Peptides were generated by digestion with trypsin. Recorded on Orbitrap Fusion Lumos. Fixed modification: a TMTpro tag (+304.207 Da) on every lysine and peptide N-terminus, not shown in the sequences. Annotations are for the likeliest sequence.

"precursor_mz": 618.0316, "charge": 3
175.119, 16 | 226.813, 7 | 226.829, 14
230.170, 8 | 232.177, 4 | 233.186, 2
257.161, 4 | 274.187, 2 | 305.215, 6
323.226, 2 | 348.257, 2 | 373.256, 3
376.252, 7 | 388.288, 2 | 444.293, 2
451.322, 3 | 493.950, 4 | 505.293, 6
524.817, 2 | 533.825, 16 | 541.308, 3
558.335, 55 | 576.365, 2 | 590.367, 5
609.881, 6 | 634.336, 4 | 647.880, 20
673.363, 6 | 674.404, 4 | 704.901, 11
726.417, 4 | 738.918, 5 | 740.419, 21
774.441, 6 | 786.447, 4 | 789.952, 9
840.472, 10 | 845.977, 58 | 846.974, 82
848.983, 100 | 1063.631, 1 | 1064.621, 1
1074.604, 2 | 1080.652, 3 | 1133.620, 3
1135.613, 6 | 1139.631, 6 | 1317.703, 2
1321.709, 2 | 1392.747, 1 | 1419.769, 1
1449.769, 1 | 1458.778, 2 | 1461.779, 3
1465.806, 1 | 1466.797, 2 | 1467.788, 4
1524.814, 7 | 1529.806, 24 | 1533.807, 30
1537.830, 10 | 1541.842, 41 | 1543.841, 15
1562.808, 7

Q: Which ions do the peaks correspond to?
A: 175.119 y1 | 257.161 y2-NH3 | 274.187 y2 | 305.215 intact tag | 348.257 a1 | 373.256 y3 | 376.252 b1 | 444.293 y4 | 505.293 b2 | 524.817 b4-H2O 2+ | 533.825 b4 2+ | 541.308 y5-NH3 | 558.335 y5 | 590.367 b5 2+ | 609.881 y8 2+ | 634.336 b3 | 647.880 b6 2+ | 673.363 y6 | 674.404 y9 2+ | 704.901 b7 2+ | 738.918 y10 2+ | 740.419 b8 2+ | 786.447 y7 | 789.952 b9 2+

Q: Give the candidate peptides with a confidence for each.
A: AEEKIDNAVVR
Assignment confidence: 99%

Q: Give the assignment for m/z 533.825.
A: The ion b4 2+ gives the peak at m/z 533.825; it corresponds to the first 4 residues (AEEK), charge 2+.

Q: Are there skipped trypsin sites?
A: Missed after K4; count 1.

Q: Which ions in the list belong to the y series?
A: y1, y2, y3, y4, y5, y6, y7, y8, y9 and y10.

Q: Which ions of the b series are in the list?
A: b1, b2, b3, b4, b5, b6, b7, b8 and b9.